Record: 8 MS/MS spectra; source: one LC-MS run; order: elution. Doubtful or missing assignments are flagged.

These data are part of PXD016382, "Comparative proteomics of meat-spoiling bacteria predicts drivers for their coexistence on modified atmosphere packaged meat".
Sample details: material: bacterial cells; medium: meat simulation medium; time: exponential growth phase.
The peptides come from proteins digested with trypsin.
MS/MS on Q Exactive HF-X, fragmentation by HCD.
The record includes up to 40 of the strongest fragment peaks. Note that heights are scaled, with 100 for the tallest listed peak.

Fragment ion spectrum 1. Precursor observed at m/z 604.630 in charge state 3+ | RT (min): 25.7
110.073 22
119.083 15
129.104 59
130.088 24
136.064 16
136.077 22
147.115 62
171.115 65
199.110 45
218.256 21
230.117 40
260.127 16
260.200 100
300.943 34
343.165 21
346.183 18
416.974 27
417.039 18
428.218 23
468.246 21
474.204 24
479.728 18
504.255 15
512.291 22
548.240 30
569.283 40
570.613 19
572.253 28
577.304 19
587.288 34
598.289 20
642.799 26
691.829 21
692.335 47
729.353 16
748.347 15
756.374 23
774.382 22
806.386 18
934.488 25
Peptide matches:
  TPTQVSDM[Oxidation]PTSHHDLK via the M+2 peak	strong, 90%
Mods: oxidation on M8; Formula: C75H120N22O28S
Assignments: 110.073 (immonium H), 129.104 (y1-18), 130.088 (y1-17), 147.115 (y1), 171.115 (a2), 199.110 (b2), 230.117 (int TQ), 260.200 (y2), 428.218 (b4), 512.291 (y4), 598.289 (prec-17(3+)), 691.829 (y12(2+)), 692.335 (y12(2+) M+1), 729.353 (b7), 774.382 (y14-64(2+)), 806.386 (y14(2+)), 934.488 (y8)

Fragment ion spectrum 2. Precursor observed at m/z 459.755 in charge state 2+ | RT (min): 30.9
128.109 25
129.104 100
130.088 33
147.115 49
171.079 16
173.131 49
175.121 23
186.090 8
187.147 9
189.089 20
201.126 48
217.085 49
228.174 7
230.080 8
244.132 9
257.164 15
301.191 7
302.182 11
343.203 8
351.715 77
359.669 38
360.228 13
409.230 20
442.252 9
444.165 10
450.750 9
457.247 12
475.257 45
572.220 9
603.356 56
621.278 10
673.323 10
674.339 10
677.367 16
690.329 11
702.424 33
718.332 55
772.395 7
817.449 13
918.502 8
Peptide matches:
  TDVKDNVK	very strong, 99%
Mods: none; Formula: C38H67N11O15
Assignments: 129.104 (y1-18), 130.088 (y1-17), 147.115 (y1), 189.089 (a2), 217.085 (b2), 228.174 (y2-18), 230.080 (int DN), 244.132 (int KD), 302.182 (y5(2+)), 343.203 (y3-17), 351.715 (y6(2+)), 360.228 (y3), 409.230 (y7(2+)), 450.750 (prec-18(2+)), 457.247 (y4-18), 475.257 (y4), 603.356 (y5), 673.323 (b6), 702.424 (y6), 772.395 (b7), 817.449 (y7), 918.502 (prec)

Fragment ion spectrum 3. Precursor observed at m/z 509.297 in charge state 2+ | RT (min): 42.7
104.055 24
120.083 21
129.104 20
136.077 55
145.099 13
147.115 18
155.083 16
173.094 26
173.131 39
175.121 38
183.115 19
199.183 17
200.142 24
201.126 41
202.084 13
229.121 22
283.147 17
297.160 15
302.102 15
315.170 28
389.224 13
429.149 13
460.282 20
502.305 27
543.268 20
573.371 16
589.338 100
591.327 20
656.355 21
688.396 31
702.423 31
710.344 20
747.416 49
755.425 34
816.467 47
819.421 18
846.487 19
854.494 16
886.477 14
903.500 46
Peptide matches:
  LSNLSLVDR via the M+1 peak	very strong, 99%
Mods: none; Formula: C43H77N13O15; Organism: Leuconostoc gasicomitatum
Assignments: 173.131 (a2), 175.121 (y1), 183.115 (b2-18), 201.126 (b2), 202.084 (int SN), 297.160 (b3-18), 315.170 (b3), 502.305 (y4), 589.338 (y5), 702.423 (y6), 816.467 (y7), 886.477 (y8-17), 903.500 (y8)

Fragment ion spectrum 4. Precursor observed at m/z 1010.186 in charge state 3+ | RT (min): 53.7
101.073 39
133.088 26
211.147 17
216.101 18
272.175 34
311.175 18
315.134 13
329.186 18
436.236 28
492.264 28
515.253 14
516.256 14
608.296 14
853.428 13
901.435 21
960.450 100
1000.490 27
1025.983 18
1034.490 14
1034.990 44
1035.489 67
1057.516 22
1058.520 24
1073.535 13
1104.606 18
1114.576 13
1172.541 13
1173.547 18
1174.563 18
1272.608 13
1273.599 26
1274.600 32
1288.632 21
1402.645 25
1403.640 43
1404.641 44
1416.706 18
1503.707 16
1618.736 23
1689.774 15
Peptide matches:
  NYSTHAAGVVLSSEPLINTLPVQSGSDDR via the M+1 peak	weak, 60%
Assignments: 101.073 (immonium Q), 901.435 (b9), 960.450 (y9), 1000.490 (b10), 1073.535 (y10), 1104.606 (y21-18(2+)), 1174.563 (y11), 1288.632 (y12), 1416.706 (b14)

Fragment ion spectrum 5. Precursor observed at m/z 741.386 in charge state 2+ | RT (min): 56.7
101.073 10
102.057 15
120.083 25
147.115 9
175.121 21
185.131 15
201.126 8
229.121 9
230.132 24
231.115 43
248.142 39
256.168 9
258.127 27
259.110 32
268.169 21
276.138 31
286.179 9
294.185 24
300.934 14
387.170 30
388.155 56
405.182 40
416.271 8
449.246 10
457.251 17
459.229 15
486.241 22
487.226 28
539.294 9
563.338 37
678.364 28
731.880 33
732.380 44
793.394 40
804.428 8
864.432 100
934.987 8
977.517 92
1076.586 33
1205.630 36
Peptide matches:
  QFEVLADDFQIR via the M+1 peak	very strong, 99%
Mods: none; Formula: C67H101N17O21
Assignments: 101.073 (a1), 102.057 (immonium E), 120.083 (immonium F), 175.121 (y1), 185.131 (int LA), 201.126 (int EV-28), 229.121 (int EV), 248.142 (a2), 258.127 (b2-18), 259.110 (b2-17), 276.138 (b2), 387.170 (b3-18), 388.155 (b3-17), 405.182 (b3), 416.271 (y3), 486.241 (b4-18), 487.226 (b4-17), 563.338 (y4), 678.364 (y5), 731.880 (prec-18(2+)), 732.380 (prec-18(2+) M+1), 793.394 (y6), 864.432 (y7), 977.517 (y8), 1076.586 (y9), 1205.630 (y10)

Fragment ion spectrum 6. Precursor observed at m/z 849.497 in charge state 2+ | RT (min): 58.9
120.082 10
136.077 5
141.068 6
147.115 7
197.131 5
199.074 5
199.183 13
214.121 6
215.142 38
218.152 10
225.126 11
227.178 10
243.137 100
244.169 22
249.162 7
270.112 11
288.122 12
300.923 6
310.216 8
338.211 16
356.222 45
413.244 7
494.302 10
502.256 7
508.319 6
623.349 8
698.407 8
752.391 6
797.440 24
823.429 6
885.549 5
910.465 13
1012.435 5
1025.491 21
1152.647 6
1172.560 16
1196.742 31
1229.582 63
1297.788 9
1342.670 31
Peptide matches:
  GTEITPTLLIENGIVK	strong, 85%
Mods: none; Formula: C76H132N18O25; Organism: Leuconostoc gelidum
Assignments: 141.068 (b2-18), 147.115 (y1), 270.112 (b3-18), 288.122 (b3), 502.256 (b5), 885.549 (y8), 1196.742 (y11), 1297.788 (y12)

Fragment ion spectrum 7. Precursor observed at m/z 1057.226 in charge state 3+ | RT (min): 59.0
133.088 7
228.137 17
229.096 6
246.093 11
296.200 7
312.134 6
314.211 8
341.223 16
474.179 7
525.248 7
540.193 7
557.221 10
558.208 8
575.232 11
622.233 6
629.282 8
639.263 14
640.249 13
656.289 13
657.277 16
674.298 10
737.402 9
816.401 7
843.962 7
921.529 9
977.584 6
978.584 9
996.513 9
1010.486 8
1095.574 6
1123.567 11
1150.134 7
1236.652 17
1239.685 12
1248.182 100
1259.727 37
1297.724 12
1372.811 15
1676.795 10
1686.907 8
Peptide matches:
  MNNNTVPVYNLNDGHILPQIALGTYQIR via the M+1 peak	strong, 90%
Mods: none; Formula: C140H222N40O42S; Organism: Leuconostoc gasicomitatum
Assignments: 228.137 (int NL), 229.096 (int NN), 246.093 (b2), 296.200 (int VPV), 474.179 (b4), 557.221 (b5-18), 558.208 (b5-17), 575.232 (b5), 656.289 (b6-18), 657.277 (b6-17), 674.298 (b6), 737.402 (y6), 921.529 (y8), 1150.134 (y20(2+)), 1239.685 (y22-17(2+)), 1248.182 (y22(2+)), 1259.727 (y11), 1297.724 (y23(2+)), 1372.811 (y12)

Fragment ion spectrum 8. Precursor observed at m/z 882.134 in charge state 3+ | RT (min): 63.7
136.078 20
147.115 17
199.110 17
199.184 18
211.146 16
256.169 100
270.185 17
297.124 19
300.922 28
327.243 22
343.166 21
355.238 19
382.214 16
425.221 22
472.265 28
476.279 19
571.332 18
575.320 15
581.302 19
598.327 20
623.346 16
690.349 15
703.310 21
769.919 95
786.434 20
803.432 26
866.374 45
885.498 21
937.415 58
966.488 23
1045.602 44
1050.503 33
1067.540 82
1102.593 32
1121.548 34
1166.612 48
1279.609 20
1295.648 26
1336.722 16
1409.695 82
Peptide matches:
  VVAMAVSAGVPTPALSAAIAYYDSYR via the M+1 peak	strong, 90%
Mods: none; Formula: C120H187N29O36S
Assignments: 136.078 (immonium Y), 256.169 (int AAI), 270.185 (b3), 425.221 (y3), 472.265 (b5), 571.332 (b6), 703.310 (y5), 786.434 (b9), 866.374 (y6), 885.498 (b10), 937.415 (y7), 1050.503 (y8), 1121.548 (y9), 1279.609 (y11)